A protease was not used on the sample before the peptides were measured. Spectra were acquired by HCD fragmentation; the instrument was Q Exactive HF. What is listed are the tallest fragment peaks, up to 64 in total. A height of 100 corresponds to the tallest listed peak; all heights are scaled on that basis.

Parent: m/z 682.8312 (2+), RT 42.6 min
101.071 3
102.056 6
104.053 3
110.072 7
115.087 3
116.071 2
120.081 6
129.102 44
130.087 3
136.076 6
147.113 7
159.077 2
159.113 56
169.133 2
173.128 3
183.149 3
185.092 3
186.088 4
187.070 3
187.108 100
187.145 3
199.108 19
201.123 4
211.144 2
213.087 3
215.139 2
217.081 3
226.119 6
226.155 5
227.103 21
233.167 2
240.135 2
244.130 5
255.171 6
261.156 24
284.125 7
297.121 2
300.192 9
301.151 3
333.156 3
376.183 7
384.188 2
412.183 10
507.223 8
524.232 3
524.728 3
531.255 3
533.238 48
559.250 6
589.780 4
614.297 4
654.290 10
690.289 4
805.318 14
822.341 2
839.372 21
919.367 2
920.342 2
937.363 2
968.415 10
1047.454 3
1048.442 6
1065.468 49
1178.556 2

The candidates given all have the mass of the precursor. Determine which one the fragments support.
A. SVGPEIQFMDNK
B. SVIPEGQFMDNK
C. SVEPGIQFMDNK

B (SVIPEGQFMDNK).

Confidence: firm
Assigned peaks: 147.11 [y1]; 261.16 [y2]; 376.18 [y3]; 507.22 [y4]; 654.29 [y5]; 839.37 [y7]; 968.42 [y8]; 1065.47 [y9]; 533.24 [y9^2]; 1178.56 [y10]; 589.78 [y10^2]; 187.11 [b2]; 300.19 [b3]; 129.10 [y1-H2O]; 130.09 [y1-NH3]; 244.13 [y2-NH3]; 822.34 [y7-NH3]; 1047.45 [y9-H2O]; 1048.44 [y9-NH3]; 524.23 [y9-H2O^2]; 524.73 [y9-NH3^2]; 159.11 [a2]; 159.08 [internal EG-CO]; 183.15 [internal IP-CO]; 186.09 [internal GQ]; 187.07 [internal EG]; 199.11 [internal PE-CO]; 211.14 [internal IP]; 227.10 [internal PE]; 284.13 [internal PEG]; 333.16 [internal GQF]; 412.18 [internal PEGQ]; 559.25 [internal PEGQF]; 690.29 [internal PEGQFM]; 101.07 [immonium Q]; 102.06 [immonium E]; 104.05 [immonium M]; 120.08 [immonium F]